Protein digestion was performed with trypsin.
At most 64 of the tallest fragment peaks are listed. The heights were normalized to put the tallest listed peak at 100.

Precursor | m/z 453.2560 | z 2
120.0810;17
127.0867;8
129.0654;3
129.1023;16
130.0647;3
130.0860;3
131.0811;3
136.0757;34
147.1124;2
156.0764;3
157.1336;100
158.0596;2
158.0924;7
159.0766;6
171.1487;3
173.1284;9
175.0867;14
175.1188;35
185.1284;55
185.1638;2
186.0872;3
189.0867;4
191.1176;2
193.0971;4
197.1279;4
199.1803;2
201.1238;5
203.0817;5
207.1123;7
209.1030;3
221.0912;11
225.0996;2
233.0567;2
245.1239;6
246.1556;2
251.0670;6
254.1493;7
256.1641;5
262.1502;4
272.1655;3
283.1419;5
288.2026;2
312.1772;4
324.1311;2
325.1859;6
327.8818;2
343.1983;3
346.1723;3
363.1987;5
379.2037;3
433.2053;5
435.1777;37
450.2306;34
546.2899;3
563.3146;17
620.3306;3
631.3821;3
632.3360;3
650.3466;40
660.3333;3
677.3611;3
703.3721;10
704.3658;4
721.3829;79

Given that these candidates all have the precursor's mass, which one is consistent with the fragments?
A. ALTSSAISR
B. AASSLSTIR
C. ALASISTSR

The answer is C.

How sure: confident, 99%
Ion assignments: 131.0811 is int. AS-CO | 157.1336 is a2 | 158.0924 is y1-NH3 | 159.0766 is int. AS | 173.1284 is int. SI-CO | 175.1188 is y1 | 185.1284 is b2 | 189.0867 is int. ST | 201.1238 is int. SI | 245.1239 is y2-NH3 | 256.1641 is b3 | 262.1502 is y2 | 325.1859 is b4-H2O | 343.1983 is b4 | 346.1723 is y3-NH3 | 363.1987 is y3 | 433.2053 is y4-NH3 | 450.2306 is y4 | 546.2899 is y5-NH3 | 563.3146 is y5 | 632.3360 is y6-H2O | 650.3466 is y6 | 703.3721 is y7-H2O | 721.3829 is y7